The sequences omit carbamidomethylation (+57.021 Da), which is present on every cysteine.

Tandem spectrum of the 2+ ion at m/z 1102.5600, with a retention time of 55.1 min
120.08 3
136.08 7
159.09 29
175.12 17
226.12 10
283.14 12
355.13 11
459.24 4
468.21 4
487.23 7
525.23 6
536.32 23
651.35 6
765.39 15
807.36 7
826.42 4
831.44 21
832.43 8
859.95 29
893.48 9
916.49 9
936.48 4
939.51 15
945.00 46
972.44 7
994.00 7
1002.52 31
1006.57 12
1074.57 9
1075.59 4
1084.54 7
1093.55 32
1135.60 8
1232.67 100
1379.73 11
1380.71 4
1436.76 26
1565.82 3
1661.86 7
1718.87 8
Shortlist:
- EAN[Deamidated]GLGPQGFPELKNDTFLR | 0.99
PTMs: deamidation on N3
Monoisotopic mass: 2203.0909 Da
Explained intensity: 83%
Protein match: Uroporphyrinogen decarboxylase (UROD, P06132)
Residues: 2-21
Taxon: Homo sapiens
Observed mass: 2203.105 Da
Fragment matches: 120.08 -> imm. F | 175.12 -> y1 | 226.12 -> int. PQ | 283.14 -> int. GPQ | 355.13 -> b4-H2O | 468.21 -> b5-H2O | 525.23 -> b6-H2O | 536.32 -> y4 | 651.35 -> y5 | 765.39 -> y6 | 807.36 -> b9-H2O | 831.44 -> y14 2+ | 859.95 -> y15 2+ | 893.48 -> y7 | 916.49 -> y16 2+ | 936.48 -> y17-NH3 2+ | 945.00 -> y17 2+ | 972.44 -> b10 | 994.00 -> y18-NH3 2+ | 1002.52 -> y18 2+ | 1006.57 -> y8 | 1093.55 -> p-H2O 2+ | 1135.60 -> y9 | 1232.67 -> y10 | 1379.73 -> y11 | 1436.76 -> y12 | 1661.86 -> y14 | 1718.87 -> y15

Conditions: Species of origin: Homo sapiens. Proteins were cut into peptides with trypsin. Peptides were fragmented with HCD.